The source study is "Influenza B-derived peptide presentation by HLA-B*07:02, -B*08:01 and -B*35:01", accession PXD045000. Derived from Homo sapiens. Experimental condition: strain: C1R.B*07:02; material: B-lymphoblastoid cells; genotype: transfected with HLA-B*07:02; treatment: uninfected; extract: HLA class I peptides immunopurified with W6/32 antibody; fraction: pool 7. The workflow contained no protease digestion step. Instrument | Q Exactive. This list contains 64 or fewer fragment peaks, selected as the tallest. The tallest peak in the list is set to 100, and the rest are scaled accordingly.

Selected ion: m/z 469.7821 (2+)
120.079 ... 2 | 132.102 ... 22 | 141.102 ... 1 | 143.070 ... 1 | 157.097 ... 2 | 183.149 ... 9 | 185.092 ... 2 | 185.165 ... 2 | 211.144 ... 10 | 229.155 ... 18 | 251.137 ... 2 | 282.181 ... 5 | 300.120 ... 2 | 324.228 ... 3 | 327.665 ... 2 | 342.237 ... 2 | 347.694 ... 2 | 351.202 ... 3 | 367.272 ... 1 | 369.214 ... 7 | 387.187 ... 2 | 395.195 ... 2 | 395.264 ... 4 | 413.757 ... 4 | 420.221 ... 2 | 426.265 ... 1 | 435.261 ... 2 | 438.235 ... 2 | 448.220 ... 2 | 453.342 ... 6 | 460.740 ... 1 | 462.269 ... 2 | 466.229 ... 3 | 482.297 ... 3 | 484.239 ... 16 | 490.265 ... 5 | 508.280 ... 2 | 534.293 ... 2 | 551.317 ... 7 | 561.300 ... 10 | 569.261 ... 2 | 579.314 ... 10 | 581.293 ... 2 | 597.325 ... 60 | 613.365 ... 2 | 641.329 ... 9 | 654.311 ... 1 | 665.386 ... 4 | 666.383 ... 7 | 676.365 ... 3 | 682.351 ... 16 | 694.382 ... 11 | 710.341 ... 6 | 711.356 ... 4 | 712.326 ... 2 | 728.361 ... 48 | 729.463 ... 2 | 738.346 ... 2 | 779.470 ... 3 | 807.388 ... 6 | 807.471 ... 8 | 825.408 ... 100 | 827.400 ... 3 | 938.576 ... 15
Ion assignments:
y1 +L 132.102
y3 +PL 342.237
b2 +LP 211.144
b3 +L 324.228
b4 +A 395.264
b5 +S 482.297
b6 +D 597.325
b7 +P 694.382
b6-18 579.314
b7-18 676.365
a2 183.149
a4 367.272
a7 666.383
int. PLA 282.181
int. SDP 300.120
int. PLAS 369.214
int. LASD 387.187
int. PLASD 484.239
int. PLASDP 581.293
Leading candidate: LPLASDPLL [98%]
Formula: C44H75N9O13
Calculated mass: 937.5484 Da
Precursor mass error: +1.3 ppm
Matched intensity: 35%
Protein: Transcription factor EB (TFEB, P19484)
Protein's organism: Homo sapiens
Observed mass: 937.550 Da